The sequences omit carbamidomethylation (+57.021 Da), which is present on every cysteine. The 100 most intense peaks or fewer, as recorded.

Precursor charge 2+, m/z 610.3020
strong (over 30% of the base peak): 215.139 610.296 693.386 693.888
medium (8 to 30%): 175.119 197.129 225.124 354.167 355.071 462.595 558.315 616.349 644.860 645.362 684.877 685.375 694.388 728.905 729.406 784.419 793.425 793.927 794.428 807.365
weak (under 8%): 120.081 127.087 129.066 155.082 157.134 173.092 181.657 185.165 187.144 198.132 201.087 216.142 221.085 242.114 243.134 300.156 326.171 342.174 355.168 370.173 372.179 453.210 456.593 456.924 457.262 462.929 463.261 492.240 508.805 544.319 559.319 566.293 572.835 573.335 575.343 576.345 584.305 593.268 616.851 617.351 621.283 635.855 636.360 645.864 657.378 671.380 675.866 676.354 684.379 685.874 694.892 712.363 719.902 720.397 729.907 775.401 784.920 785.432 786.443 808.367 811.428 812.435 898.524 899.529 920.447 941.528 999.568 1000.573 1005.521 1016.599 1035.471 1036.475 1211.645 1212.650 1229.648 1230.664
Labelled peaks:
- 157.134: a(2)
- 175.119: y(1)
- 300.156: b(3)
- 492.240: y(4)
- 621.283: y(5)
- 807.365: y(6)
- 808.367: y(6) 13C
- 920.447: y(7)
- 1035.471: y(8)
- 1036.475: y(8) 13C
Putative peptide: ALDLWETSER [90%]
PTMs: none | Chemical formula: C53H82N14O19 | Precursor mass error: +1.1 ppm | Intensity explained: 6% | Bonds covered: 6 of 9 | From protein: Probable dehydrogenase/reductase (Rv0303, O07230) | Protein's organism: Mycobacterium tuberculosis

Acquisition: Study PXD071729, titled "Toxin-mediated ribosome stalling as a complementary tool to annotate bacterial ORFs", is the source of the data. This sample is of Mycobacterium tuberculosis H37Rv origin. Digestion enzyme: trypsin. The data come from Orbitrap Eclipse.